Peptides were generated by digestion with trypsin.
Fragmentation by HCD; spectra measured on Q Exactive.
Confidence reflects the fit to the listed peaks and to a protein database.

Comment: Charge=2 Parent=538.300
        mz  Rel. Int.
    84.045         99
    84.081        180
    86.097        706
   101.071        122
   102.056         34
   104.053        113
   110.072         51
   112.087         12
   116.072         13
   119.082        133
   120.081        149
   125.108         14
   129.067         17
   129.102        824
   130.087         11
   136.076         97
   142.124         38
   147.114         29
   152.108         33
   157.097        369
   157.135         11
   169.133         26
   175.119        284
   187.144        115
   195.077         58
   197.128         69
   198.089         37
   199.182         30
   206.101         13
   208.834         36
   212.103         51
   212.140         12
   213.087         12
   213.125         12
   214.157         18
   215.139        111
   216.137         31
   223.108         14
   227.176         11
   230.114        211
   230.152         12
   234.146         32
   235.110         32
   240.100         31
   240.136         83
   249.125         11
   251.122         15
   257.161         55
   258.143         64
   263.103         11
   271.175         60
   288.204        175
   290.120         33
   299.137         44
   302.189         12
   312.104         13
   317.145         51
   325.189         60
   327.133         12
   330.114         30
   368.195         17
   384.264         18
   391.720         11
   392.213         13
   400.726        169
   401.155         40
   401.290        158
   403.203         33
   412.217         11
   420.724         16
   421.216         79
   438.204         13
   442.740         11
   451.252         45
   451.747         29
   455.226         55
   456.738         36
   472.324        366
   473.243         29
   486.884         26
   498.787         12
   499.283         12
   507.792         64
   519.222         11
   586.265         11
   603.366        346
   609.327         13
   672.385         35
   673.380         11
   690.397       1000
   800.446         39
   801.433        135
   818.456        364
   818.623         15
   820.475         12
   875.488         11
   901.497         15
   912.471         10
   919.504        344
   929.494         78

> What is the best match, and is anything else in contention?
(carb)-LTQSMAIIR
How sure: fairly confident, 90%
Other possibilities: none close

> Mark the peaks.
immonium Q-NH3 84.045 | immonium L/I 86.097 | immonium Q 101.071 | immonium M 104.053 | immonium R-NH3 112.087 | a1 129.102 | b1 157.097 | y1 175.119 | II-CO internal 199.182 | TQ-H2O internal 212.103 | II internal 227.176 | TQ internal 230.114 | a2 230.152 | b2-H2O 240.136 | b2 258.143 | y2-NH3 271.175 | y2 288.204 | SMA internal 290.120 | TQS-H2O internal 299.137 | y5 2+ 302.189 | TQS internal 317.145 | b3-H2O 368.195 | y3-NH3 384.264 | y7-H2O 2+ 400.726 | y3 401.290 | SMAI internal 403.203 | y8-H2O 2+ 451.252 | y8-NH3 2+ 451.747 | b4-H2O 455.226 | y4 472.324 | b5-H2O 586.265 | y5 603.366 | y6-H2O 672.385 | y6 690.397 | y7-H2O 800.446 | y7-NH3 801.433 | y7 818.456 | y8 919.504

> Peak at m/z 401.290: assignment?
Assignment for m/z 401.290: y3, i.e. the last 3 residues (IIR), charge 1+.

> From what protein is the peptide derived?
Glutathione S-transferase class-mu 26 kDa isozyme (P08515, Schistosoma japonicum), residues 65 to 73.